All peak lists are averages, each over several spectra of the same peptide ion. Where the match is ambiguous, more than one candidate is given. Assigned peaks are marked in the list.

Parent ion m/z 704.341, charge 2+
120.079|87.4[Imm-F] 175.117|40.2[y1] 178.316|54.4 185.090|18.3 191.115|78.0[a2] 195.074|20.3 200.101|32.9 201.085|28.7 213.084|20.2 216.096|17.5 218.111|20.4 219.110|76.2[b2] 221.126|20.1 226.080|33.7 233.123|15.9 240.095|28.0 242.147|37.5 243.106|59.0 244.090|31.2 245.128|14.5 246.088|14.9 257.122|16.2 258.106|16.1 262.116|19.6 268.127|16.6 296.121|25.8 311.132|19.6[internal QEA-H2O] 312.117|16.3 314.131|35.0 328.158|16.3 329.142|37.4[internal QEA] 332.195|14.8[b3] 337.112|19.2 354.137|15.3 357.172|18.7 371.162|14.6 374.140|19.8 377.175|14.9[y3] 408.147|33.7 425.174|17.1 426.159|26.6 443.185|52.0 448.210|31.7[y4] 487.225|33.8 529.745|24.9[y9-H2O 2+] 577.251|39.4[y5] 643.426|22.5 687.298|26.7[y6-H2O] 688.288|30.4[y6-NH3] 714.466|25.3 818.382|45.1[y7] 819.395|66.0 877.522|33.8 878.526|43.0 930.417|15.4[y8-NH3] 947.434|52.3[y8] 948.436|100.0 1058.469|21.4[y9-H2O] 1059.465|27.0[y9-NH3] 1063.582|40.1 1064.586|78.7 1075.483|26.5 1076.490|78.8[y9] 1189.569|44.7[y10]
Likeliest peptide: AFLQ[Deamidated]ELQEASDR
How sure: moderate
Close rivals: AFLQELQ[Deamidated]EASDR [very low]
The fragments leave the site open.
Protein: L-asparaginase 1 (ansA, P0A962); Taxon: Escherichia coli

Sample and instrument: The sample derives from Escherichia coli. Precursors were fragmented using HCD.